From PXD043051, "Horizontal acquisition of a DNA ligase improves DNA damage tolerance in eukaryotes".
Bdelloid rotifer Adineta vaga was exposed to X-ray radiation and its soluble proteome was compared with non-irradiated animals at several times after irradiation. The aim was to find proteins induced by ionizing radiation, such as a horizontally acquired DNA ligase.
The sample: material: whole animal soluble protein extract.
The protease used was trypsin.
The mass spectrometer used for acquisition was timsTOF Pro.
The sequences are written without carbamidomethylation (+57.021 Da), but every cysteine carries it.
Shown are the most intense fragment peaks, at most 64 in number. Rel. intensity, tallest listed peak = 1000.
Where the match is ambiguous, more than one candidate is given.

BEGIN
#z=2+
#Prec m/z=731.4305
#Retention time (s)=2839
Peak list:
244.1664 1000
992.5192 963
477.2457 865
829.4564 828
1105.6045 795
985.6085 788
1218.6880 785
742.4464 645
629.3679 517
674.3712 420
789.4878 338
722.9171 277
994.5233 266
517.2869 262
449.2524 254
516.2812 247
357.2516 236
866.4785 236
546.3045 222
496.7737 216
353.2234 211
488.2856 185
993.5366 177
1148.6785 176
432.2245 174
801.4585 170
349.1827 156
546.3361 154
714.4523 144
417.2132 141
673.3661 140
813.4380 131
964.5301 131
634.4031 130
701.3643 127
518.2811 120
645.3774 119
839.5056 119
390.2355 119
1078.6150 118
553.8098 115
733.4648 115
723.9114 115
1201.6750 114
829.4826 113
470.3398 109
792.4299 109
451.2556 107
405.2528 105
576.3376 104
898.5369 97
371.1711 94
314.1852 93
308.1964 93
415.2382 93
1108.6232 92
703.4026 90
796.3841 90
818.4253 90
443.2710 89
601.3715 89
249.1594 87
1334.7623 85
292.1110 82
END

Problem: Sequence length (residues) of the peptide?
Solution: Length: 13 residues.

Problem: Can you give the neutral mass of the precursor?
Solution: Result 1460.846 Da; calc: (m/z − 1.00728) × 2.

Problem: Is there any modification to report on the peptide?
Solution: No, none.

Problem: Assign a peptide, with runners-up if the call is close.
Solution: KGQYPVGVYILPK - confident, 99%

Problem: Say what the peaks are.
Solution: y2 at 244.17; b3 at 314.19; y3 at 357.25; YPVG internal at 417.21; a4 at 449.25; y4 at 470.34; b4 at 477.25; PVGVY internal at 516.28; PVGVYI internal at 629.37; b6 at 673.37; parent-NH3^2 at 722.92; y7 at 789.49; a8 at 801.46; b8 at 829.46; a9 at 964.53; y9 at 985.61; b9 at 992.52; b10 at 1105.60; y10 at 1148.68; b11-NH3 at 1201.68; b11 at 1218.69

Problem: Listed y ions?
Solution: y2, y3, y4, y7, y9 and y10.

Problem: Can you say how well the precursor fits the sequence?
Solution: The computed m/z is 731.4268; the error is therefore +5.0 ppm.

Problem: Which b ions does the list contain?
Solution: b3, b4, b6, b8, b9, b10 and b11.